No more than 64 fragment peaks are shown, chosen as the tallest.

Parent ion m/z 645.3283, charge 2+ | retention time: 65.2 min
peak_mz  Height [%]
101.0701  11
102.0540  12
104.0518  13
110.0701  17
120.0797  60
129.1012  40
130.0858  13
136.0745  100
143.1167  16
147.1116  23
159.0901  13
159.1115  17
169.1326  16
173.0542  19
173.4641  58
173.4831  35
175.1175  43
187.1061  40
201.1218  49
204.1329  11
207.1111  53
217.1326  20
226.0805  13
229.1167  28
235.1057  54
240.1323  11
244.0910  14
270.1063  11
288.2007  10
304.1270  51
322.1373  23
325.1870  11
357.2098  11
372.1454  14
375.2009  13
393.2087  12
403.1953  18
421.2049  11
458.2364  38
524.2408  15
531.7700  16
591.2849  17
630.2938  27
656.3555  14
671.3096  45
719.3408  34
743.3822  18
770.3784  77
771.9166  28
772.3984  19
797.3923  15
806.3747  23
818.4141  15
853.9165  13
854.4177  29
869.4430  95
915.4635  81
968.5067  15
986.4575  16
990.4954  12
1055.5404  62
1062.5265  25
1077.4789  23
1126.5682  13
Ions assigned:
175.1175 y1
524.2408 y4
671.3096 y5
770.3784 y6
869.4430 y7
968.5067 y8
1055.5404 y9
235.1057 b2
322.1373 b3
421.2049 b4
304.1270 b3-H2O
403.1953 b4-H2O
207.1111 a2
393.2087 a4
159.1115 SV-CO internal
187.1061 SV internal
357.2098 ASVV internal
102.0540 E immonium
120.0797 F immonium
136.0745 Y immonium
ID: YASVVVFYGER - 0.99
Formula: C61H88N14O17
Theoretical neutral mass: 1288.6452 Da
Precursor mass error: -2.4 ppm
Share of listed intensity explained: 46%
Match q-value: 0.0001
Protein: Amine oxidase (ROHU_015415, A0A498NNS7)
Position in protein: 82-92
Species: Labeo rohita
Measured neutral mass: 1288.642 Da

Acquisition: Origin (species): Labeo rohita. Sample conditions: material: intestine tissue; treatment: vehicle (PBS injection); time: 48 hours post infection. Cleaved with trypsin. MS/MS on Orbitrap Fusion, fragmentation by HCD.